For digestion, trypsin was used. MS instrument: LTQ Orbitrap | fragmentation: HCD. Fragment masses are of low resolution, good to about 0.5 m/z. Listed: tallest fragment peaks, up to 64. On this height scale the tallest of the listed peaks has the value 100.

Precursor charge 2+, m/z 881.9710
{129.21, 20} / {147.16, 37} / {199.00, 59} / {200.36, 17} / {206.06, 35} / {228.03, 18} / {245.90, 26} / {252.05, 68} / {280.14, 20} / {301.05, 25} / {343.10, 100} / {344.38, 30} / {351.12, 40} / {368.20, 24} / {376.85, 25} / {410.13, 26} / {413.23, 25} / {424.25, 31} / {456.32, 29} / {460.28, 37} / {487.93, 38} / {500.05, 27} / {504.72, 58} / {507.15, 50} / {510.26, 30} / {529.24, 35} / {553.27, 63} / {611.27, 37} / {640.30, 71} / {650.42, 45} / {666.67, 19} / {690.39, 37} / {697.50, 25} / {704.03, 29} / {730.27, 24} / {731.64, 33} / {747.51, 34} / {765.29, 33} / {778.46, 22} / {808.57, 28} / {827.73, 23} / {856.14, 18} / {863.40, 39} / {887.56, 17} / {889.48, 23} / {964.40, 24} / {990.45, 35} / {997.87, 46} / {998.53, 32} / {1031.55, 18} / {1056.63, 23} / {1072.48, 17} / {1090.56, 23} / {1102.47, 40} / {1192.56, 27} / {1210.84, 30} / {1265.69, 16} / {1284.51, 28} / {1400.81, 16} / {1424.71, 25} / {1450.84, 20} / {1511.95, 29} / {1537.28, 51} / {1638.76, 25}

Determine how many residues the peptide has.
Peptide length = 17 residues.

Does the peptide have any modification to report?
The answer is no.

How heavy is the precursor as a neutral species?
1761.927 Da; that is (m/z − 1.00728) times 2.

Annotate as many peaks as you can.
147.16 is y1, 228.03 is y2-18, 245.90 is y2, 252.05 is b2, 343.10 is y3, 410.13 is a4, 500.05 is y10(2+), 504.72 is b10(2+), 553.27 is b5, 765.29 is b7, 990.45 is b10-18, 998.53 is y10, 1192.56 is b12, 1210.84 is y12, 1511.95 is y15

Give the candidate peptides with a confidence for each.
HNADDLVATALAVEPVK, probability 99%

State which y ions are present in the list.
y1, y2, y3, y10, y12 and y15.

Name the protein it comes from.
Disco-interacting protein 2 homolog B-A (dip2ba, Q6NVJ5), residues 824 to 840; it is shared, with other genes numbering 1.

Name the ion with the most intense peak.
The signal at m/z 343.10 corresponds to y3, namely the last 3 residues (PVK), charge 1+.

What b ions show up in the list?
b2, b5, b7, b10 and b12.